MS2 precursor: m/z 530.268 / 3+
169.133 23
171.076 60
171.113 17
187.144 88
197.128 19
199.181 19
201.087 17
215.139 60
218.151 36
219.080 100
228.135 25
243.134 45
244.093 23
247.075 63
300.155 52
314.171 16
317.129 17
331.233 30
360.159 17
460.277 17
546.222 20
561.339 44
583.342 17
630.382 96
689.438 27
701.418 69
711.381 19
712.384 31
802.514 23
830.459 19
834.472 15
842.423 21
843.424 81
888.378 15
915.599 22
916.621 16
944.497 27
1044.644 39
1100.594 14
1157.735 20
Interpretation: DMLEGVNEAVAEIAK - very strong, 99%
Mods: none; Molecular formula: C67H113N17O25S; Monoisotopic mass: 1587.7814 Da; Bonds covered: 11 of 14; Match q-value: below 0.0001; Organism: Aquifex aeolicus; Observed mass: 1587.782 Da; Stretches of unproven order: D1-M2, V10-A11, A14-K15
Peak identities: a2 (219.080), y6 (630.382), y7 (701.418), b2 (247.075), int. LEG (300.155), y2 (218.151), y3 (331.233), y9 (944.497), b5 (546.222), y8 (830.459), y4 (460.277), b3 (360.159), int. AEI (314.171), b8 (888.378), y11 (1100.594)
Likely also present: INAMIELLKPFGIK/3 at m/z 529.65, with b2 (228.135), y5 (561.339), y6 (689.438), y7 (802.514), y8 (915.599), y9 (1044.644), y10 (1157.735)

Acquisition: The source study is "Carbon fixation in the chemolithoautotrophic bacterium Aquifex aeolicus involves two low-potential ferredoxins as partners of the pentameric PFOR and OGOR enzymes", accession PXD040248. The material is from Aquifex aeolicus. Recorded for this sample: strain: VF5; material: cells; medium: SME mineral medium with thiosulfate under H2/CO2; time: late exponential phase; extract: total protein extract (5% SDS), S-Trap digestion. The sample was digested using trypsin. Instrument and fragmentation method: Q Exactive, HCD.